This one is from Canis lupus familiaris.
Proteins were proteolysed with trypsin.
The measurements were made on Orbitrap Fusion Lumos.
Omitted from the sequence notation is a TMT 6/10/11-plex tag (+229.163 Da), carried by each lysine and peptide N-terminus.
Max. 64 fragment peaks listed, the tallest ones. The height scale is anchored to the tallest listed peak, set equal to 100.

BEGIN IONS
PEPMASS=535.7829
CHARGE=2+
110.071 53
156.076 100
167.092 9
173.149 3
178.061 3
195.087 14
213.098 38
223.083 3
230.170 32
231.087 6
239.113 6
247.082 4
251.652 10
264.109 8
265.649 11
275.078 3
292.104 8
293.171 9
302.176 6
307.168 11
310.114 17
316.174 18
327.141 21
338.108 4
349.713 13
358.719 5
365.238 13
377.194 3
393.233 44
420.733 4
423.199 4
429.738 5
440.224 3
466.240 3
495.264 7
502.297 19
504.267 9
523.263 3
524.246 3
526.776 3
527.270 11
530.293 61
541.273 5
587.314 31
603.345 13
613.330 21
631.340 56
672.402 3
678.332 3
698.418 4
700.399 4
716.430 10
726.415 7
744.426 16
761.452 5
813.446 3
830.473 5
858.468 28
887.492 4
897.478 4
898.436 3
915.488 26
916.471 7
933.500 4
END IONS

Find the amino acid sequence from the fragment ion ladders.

A precursor at m/z 535.7829 with charge 2+ means a neutral mass of 1069.551 Da.

Start at 19.018 (water plus a proton) and follow the y series from the C-terminus:
y1 156.076: +137.058 = H
y2 213.098: +57.022 = G
y3 327.141: +114.043 = N
y4 440.224: +113.083 = L/I
y5 541.273: +101.049 = T
y6 678.332: +137.059 = H
From the last y ion to the intact peptide (MH+): 392.23 = Y with the terminal +229.16

With a proton (1.007) as the starting point, the b ladder from the N-terminus reads:
b1 393.233: +392.226 = Y with the terminal +229.16
b2 530.293: +137.060 = H
b3 631.340: +101.047 = T
b4 744.426: +113.086 = L/I
b5 858.468: +114.042 = N
b6 915.488: +57.020 = G
Final b -> MH+ less water: 137.06 = H

The sequence assigned to this spectrum is YHTINGH, and its computed mass is 1069.551 Da. The steps do not tell L from I, so the letters chosen there are not shown by the ladders.

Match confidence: 99%
Peaks accounted for: H immonium at 110.071, y1+ at 156.076, y2-H2O+ at 195.087, y2+ at 213.098, intact tag at 230.170, int. HT at 239.113, y3-NH3+ at 310.114, y3+ at 327.141, a1+ at 365.238, b1+ at 393.233, b5-H2O++ at 420.733, y4-NH3+ at 423.199, b5++ at 429.738, y4+ at 440.224, int. HTIN at 466.240, a2+ at 502.297, y5-H2O+ at 523.263, y5-NH3+ at 524.246, p-H2O++ at 526.776, p-NH3++ at 527.270, b2+ at 530.293, y5+ at 541.273, a3+ at 603.345, b3-H2O+ at 613.330, b3+ at 631.340, y6+ at 678.332, a4+ at 716.430, b4-H2O+ at 726.415, b4+ at 744.426, a5+ at 830.473, b5+ at 858.468, a6+ at 887.492, b6-H2O+ at 897.478, b6+ at 915.488